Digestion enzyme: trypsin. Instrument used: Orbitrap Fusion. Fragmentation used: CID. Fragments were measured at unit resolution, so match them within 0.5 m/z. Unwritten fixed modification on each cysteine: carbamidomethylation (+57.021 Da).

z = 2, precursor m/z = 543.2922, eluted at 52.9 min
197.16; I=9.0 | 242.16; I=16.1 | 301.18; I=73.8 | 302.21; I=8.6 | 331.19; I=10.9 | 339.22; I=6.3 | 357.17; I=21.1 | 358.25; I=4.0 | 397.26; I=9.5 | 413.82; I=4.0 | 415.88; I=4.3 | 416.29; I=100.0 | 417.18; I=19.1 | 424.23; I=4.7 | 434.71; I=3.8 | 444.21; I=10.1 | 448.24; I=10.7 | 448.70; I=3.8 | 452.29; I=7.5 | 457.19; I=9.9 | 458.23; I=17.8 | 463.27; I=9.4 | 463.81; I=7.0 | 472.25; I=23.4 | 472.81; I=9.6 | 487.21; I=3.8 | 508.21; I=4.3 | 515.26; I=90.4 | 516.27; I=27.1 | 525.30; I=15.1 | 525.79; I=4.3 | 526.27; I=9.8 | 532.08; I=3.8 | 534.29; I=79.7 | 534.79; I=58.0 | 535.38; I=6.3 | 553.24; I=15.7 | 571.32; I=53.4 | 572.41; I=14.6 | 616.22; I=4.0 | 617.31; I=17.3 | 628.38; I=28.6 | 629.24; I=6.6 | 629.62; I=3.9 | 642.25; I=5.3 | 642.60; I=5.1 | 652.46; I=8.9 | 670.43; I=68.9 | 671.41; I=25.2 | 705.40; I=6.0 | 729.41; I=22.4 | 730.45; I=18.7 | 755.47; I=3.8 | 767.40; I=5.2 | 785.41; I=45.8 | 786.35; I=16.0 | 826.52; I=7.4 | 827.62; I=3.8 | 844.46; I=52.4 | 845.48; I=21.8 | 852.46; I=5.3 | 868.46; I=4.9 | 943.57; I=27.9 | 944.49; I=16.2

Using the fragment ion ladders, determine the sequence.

Since the precursor at m/z 543.2922 has charge 2+, its neutral mass is 1084.570 Da.

Here is the y series, read from the C-terminus and starting from water plus a proton (19.018):
y(n) 301.18: +282.16 = a gap, left open
y(n) 416.29: +115.11 = D
y(n) 515.26: +98.97 = V
y(n) 628.38: +113.12 = L/I
y(n) 729.41: +101.03 = T
y(n) 844.46: +115.05 = D
y(n) 943.57: +99.11 = V
Going from the last y ion to the whole peptide (MH+): 142.01 = a gap consistent with A + A

From the N-terminus, the b series, with one proton (1.007) as its origin:
b(n) 242.16: +241.15 = perhaps K/Q + L/I (order unknown)
b(n) 357.17: +115.01 = D
b(n) 458.23: +101.06 = T
b(n) 571.32: +113.09 = L/I
b(n) 670.43: +99.11 = V
b(n) 785.41: +114.98 = D
Going from the last b ion to the whole peptide (MH+ minus water): 282.16 = a gap, left open

These steps get as far as [142.01 Da]VDTLVD[282.16 Da], leaving the gaps open. L = Leu or Ile.

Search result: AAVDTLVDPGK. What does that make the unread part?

142.01: AA, 142.074 by calculation
282.16: PGK, 282.169 by calculation
The peptide's calculated mass is 1084.576 Da.

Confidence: very strong
Fragment annotation:
* 301.18 = y3
* 416.29 = y4
* 515.26 = y5
* 628.38 = y6
* 729.41 = y7
* 844.46 = y8
* 943.57 = y9
* 472.25 = y9^2+
* 242.16 = b3
* 357.17 = b4
* 458.23 = b5
* 571.32 = b6
* 670.43 = b7
* 785.41 = b8
* 826.52 = y8-H2O
* 339.22 = b4-H2O
* 553.24 = b6-H2O
* 652.46 = b7-H2O
* 767.40 = b8-H2O
* 534.29 = parent-H2O^2+
* 358.25 = b4 isotope
* 417.18 = y4 isotope
* 516.27 = y5 isotope
* 572.41 = b6 isotope
* 629.24 = y6 isotope
* 671.41 = b7 isotope
* 786.35 = b8 isotope
* 827.62 = y8-H2O isotope
* 845.48 = y8 isotope
* 944.49 = y9 isotope